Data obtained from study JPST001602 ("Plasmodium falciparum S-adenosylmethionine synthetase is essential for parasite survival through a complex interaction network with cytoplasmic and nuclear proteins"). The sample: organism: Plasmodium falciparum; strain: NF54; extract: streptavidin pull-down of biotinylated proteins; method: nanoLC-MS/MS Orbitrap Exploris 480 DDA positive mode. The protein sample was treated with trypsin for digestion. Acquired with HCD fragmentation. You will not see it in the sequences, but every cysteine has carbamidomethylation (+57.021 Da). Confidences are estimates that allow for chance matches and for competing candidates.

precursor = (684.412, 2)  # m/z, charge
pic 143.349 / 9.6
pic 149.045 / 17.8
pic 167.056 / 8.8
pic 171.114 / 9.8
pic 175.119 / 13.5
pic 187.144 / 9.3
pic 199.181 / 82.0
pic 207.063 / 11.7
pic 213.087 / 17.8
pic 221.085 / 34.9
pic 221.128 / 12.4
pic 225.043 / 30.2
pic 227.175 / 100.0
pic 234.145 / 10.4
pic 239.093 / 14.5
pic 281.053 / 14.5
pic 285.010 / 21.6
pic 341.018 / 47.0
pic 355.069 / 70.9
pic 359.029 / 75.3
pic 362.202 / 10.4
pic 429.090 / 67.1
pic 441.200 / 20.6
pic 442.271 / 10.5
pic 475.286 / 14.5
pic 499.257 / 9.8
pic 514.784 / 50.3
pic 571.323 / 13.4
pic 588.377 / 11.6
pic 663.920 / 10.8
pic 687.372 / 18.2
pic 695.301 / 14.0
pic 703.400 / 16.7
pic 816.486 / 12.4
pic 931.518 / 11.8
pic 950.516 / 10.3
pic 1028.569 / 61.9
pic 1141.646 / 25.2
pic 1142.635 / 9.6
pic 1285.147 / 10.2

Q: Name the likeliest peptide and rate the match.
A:
  IILPDIDILQSK (prob. 99%)

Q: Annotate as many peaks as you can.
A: 234.145 (y2); 362.202 (y3); 475.286 (y4); 588.377 (y5); 703.400 (y6); 816.486 (y7); 931.518 (y8); 1028.569 (y9); 514.784 (y9(2+)); 1141.646 (y10); 571.323 (y10(2+)); 227.175 (b2); 199.181 (a2); 213.087 (PD internal); 441.200 (PDID internal)

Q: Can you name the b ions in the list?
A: b2.

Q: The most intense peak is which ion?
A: The ion b2 gives the peak at m/z 227.175; it corresponds to the first 2 residues (II), charge 1+.

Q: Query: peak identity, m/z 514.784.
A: It is y9(2+) at m/z 514.784: the last 9 residues (PDIDILQSK), charge 2+.